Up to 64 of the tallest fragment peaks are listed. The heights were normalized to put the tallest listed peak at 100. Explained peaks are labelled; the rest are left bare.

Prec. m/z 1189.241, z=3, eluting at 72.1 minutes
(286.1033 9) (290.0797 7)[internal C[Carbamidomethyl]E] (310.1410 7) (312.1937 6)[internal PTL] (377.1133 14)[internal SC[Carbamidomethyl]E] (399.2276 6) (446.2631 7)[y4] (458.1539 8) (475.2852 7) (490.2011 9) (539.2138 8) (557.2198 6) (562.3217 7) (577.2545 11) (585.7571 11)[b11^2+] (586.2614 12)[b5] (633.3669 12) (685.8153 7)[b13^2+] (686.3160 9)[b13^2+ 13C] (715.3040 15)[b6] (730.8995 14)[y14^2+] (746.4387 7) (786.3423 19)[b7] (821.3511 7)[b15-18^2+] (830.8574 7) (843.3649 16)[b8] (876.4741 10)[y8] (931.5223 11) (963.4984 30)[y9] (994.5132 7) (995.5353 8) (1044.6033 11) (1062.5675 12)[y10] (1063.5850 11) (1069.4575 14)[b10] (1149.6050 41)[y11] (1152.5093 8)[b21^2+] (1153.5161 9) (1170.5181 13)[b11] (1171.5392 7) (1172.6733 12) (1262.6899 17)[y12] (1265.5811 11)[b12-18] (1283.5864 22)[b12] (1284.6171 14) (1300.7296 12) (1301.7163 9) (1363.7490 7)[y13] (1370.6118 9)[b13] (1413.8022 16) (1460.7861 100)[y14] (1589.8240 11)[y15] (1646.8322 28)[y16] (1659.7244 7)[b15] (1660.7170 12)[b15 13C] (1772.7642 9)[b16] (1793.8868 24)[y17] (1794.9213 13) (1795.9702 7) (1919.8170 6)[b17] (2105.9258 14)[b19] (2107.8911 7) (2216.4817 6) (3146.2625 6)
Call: GVEHYEAGPETISC[Carbamidomethyl]EIFGEPTLSVSSTLEDALK, confident, 99%
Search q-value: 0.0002

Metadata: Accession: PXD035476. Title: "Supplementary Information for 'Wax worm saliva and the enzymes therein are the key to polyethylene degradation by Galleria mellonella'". The sample was taken from Galleria mellonella. The sample: material: saliva; time: larva; medium: beeswax. The digesting enzyme was trypsin. Instrument | Q Exactive HF.